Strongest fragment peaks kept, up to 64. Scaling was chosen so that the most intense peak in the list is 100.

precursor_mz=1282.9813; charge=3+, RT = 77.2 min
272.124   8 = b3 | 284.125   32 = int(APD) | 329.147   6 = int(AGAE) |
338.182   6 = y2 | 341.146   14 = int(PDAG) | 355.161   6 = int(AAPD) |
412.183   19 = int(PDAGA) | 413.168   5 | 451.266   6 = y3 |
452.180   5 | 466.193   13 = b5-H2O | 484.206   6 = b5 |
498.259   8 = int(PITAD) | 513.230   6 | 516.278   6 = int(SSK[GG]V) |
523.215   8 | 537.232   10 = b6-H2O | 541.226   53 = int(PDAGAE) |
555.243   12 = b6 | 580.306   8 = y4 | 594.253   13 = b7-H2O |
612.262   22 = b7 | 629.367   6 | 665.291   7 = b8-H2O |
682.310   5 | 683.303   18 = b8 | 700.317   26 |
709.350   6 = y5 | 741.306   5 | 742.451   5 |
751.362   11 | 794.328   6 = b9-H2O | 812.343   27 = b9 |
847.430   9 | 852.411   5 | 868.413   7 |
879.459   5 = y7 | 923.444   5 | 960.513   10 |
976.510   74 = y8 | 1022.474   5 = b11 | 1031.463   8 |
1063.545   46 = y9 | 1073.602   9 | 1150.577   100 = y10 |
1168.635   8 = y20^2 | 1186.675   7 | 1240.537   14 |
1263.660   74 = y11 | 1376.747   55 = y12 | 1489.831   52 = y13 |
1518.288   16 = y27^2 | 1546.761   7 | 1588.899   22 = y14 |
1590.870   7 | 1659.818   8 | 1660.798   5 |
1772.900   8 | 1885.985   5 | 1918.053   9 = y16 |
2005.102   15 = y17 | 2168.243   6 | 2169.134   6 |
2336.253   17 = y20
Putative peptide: EAAPDAGAEPITADSDPAYSSK[GG]VLLLSSPGLEELYR
Probability: 0.90
Modifications: a diglycine remnant of ubiquitin on K22
Elemental formula: C168H264N42O61
Error: +9.7 ppm
Explained intensity: 79%
Bonds covered: 22 of 35
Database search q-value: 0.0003
Protein's organism: Homo sapiens
Residues whose order the peaks leave open: E1-A3, P4-D5, P10-I11, T12-D16, P17-Y19, S21-K22, G30-L31, Y35-R36

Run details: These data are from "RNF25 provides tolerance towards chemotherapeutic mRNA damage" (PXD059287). The origin of the sample is Homo sapiens. SILAC HAP1 lysates (RIPA, 500 mM NaCl, sonication) pooled 1:1:1, acetone precipitated, trypsin digested; diGly antibody or TiO2 enrichment, SCX fractionation, StageTips; nanoLC C18 55 cm, DDA top15 HCD on Orbitrap. The digesting enzyme was trypsin. Fragmentation by HCD; spectra measured on Q Exactive Plus.